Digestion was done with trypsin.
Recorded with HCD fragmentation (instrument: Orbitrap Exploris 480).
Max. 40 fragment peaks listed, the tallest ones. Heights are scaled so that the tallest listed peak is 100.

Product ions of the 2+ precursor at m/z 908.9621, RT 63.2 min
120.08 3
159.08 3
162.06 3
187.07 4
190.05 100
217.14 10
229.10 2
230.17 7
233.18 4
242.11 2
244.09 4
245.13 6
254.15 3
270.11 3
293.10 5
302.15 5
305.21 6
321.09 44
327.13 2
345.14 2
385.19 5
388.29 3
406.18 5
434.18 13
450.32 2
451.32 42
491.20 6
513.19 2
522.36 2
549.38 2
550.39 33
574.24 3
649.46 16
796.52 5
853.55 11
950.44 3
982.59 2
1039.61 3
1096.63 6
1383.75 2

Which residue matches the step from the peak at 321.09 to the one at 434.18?
The gap equals 113.09 and corresponds to leucine or isoleucine (L/I), which has a residue mass of 113.08.

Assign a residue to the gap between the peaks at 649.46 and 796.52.
That is a gap of 147.06, so it matches phenylalanine (F) (residue mass 147.07).

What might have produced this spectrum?
[Acetyl]-M[Oxidation]MLGTEGGEGFVVK[TMTpro], 0.95

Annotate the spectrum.
120.08	immonium F
159.08	internal GT
162.06	a1
187.07	internal EG
190.05	b1
217.14	internal ML-CO
244.09	internal EGG
245.13	internal ML
293.10	a2
302.15	internal MLG
305.21	tag ion
321.09	b2
345.14	internal GTEG
406.18	a3
434.18	b3
451.32	y1
491.20	b4
550.39	y2
574.24	b5-H2O
649.46	y3
796.52	y4
853.55	y5
982.59	y6
1039.61	y7
1096.63	y8
1383.75	y11

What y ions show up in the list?
y1, y2, y3, y4, y5, y6, y7, y8 and y11.

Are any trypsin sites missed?
No.